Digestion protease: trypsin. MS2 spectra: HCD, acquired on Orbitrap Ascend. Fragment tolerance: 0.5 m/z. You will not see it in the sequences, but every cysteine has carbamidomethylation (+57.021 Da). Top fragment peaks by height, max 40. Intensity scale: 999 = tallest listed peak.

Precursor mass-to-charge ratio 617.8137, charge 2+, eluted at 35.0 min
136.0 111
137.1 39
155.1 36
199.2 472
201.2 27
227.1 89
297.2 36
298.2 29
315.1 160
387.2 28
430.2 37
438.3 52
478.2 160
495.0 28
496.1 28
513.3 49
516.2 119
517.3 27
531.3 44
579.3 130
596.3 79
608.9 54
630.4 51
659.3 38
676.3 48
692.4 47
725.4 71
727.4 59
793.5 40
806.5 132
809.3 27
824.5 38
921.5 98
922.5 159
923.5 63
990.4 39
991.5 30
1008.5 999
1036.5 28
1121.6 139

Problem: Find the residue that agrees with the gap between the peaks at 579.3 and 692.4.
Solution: The gap equals 113.1 and corresponds to leucine or isoleucine (L/I), which has a residue mass of 113.1.

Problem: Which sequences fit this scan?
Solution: IISDNLTYCK[+8.0142] (0.99)

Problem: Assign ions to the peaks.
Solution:
y(8) 1008.5
a(2) 199.2
y(2) 315.1
y(3) 478.2
y(9) 1121.6
y(6) 806.5
y(4) 579.3
immonium Y 136.0
y(7) 921.5
b(2) 227.1
p-H2O²⁺ 608.9
y(5) 692.4
y(8)-H2O 990.4
y(1) 155.1
y(2)-H2O 297.2

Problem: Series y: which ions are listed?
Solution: y1, y2, y3, y4, y5, y6, y7, y8 and y9.

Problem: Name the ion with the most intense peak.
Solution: Identity of m/z 1008.5: y(8) - the last 8 residues (SDNLTYCK), charge 1+.

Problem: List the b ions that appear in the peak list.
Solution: b2.